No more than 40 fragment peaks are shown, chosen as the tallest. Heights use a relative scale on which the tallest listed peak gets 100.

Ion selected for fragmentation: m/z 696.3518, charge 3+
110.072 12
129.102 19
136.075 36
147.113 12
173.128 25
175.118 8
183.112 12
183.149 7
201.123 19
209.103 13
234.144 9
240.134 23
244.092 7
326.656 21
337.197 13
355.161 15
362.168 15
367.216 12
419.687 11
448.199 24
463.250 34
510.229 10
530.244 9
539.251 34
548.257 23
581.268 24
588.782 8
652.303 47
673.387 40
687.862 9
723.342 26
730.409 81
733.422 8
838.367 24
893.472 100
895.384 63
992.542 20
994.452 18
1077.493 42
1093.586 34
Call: HAATEAAADGVTVYGPITQSK
Reliability: 99%
Mods: none
Chemical formula: C90H143N25O32
Theoretical neutral mass: 2086.0331 Da
Precursor error: +0.2 ppm
Explained intensity: 89%
Bond coverage: 15 of 20
Source protein: Protein arginine methyltransferase NDUFAF7 (AXG93_1299s1070, A0A176WNR0)
Taxon: Marchantia polymorpha
Observed mass: 2086.034 Da
Residues the ladder does not order: H1-A2, A3-E5, P16-I17, T18-Q19
Peak identities: 110.072 H immonium | 129.102 y1-H2O | 136.075 Y immonium | 147.113 y1 | 173.128 internal VT-CO | 183.112 internal VT-H2O | 201.123 internal VT | 209.103 b2 | 234.144 y2 | 244.092 internal ADG | 326.656 b7++ | 337.197 y6++ | 419.687 b9++ | 448.199 b10++ | 463.250 y4 | 510.229 b5 | 539.251 b12-H2O++ | 548.257 b12++ | 581.268 b6 | 588.782 b13-H2O++ | 652.303 b7 | 673.387 y6 | 723.342 b8 | 730.409 y7 | 838.367 b9 | 893.472 y8 | 895.384 b10 | 992.542 y9 | 994.452 b11 | 1077.493 b12-H2O | 1093.586 y10

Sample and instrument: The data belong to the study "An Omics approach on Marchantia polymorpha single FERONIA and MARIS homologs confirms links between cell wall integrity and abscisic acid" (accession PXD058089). The sample under study is from Marchantia polymorpha. Sample details: run type: fraction series; material: thallus with rhizoids; pooled conditions: Tak-1, Tak-2, Mpfer-1, Mpmri-1; extract: strong cation exchange fractionation; fraction: SCX fraction 7. Proteolysis: trypsin. The fragmentation method was HCD, and the measurements were made on Q Exactive Plus.